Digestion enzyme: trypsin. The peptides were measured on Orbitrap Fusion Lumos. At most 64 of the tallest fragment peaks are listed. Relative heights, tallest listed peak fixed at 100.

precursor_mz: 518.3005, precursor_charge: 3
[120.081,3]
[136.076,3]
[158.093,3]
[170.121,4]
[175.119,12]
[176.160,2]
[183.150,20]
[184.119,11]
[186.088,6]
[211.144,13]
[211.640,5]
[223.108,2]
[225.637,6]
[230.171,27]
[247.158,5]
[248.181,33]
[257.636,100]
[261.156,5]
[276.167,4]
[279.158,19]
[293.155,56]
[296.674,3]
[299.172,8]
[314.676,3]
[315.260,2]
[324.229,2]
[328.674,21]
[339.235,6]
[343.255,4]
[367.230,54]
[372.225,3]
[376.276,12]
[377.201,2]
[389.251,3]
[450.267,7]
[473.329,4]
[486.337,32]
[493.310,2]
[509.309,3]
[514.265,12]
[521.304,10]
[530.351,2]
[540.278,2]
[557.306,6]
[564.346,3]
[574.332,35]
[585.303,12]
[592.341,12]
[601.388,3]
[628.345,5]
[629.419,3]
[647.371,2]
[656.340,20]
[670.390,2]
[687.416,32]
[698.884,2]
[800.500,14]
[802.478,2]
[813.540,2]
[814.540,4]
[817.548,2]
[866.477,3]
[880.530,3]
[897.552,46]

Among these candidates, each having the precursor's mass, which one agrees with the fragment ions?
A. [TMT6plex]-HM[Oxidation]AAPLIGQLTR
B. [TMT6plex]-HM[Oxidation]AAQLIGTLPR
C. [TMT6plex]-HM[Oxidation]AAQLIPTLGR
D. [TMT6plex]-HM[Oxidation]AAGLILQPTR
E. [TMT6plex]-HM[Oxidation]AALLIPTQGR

The answer is A. Ion types: b and y; matched: 17 for A, 10 for B, 10 for C, 11 for D and 10 for E.

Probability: 99%
Peak assignments: 158.09 = y1-NH3, 175.12 = y1, 183.15 = int PL-CO, 184.12 = b1 2+, 186.09 = int GQ, 211.14 = int PL, 230.17 = tag ion, 257.64 = b2 2+, 276.17 = y2, 279.16 = y5-NH3 2+, 293.16 = b3 2+, 299.17 = int IGQ, 324.23 = int PLI, 328.67 = b4 2+, 339.24 = a1, 367.23 = b1, 372.23 = y3-NH3, 377.20 = b5 2+, 389.25 = y3, 450.27 = b2-CH4SO, 509.31 = int PLIGQ, 514.27 = b2, 521.30 = b3-CH4SO, 557.31 = a3, 574.33 = y5, 585.30 = b3, 592.34 = b4-CH4SO, 628.35 = a4, 656.34 = b4, 670.39 = y6-NH3, 687.42 = y6, 800.50 = y7, 802.48 = b6-CH4SO, 866.48 = b6, 880.53 = y8-NH3, 897.55 = y8